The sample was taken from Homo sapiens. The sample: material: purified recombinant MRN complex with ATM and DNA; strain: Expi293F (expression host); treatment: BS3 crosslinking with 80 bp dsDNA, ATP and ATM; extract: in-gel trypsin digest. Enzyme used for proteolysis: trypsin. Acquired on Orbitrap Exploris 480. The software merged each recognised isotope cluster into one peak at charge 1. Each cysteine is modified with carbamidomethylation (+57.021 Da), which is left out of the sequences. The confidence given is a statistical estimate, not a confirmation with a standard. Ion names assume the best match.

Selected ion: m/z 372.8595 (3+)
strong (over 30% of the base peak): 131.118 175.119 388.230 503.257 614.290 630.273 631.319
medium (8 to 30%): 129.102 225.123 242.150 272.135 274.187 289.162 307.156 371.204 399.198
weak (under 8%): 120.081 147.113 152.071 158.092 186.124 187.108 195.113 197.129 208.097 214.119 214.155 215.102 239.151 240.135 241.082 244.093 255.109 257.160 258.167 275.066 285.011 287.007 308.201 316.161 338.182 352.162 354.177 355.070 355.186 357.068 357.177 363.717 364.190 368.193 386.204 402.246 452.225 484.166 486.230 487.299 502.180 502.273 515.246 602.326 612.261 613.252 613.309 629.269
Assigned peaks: y1 +R at 175.119, y2 +V at 274.187, y3 +N at 388.230, y4 +V at 487.299, y5 +D at 602.326, b2 +KQ at 257.160, b3 +E at 386.204, b4 +E at 515.246, b5 +D at 630.273, y1-NH3 at 158.092, y3-NH3 at 371.204, y8-NH3²⁺ at 486.230, b2-H2O at 239.151, b2-NH3 at 240.135, b2-H2O²⁺ at 120.081, b3-H2O at 368.193, b5-H2O at 612.261, b5-NH3 at 613.252, internal-QEED at 502.180
Match: KQEEDVNVR [secure]
Elemental formula: C45H77N15O18 | Monoisotopic mass: 1115.5571 Da | Error: -0.4 ppm | Share of listed intensity explained: 37% | Cleavages seen: 7 of 8 | Protein match: Nibrin (NBN, O60934) | Protein positions: 582-590 | Peptide ends: one end was not made by the enzyme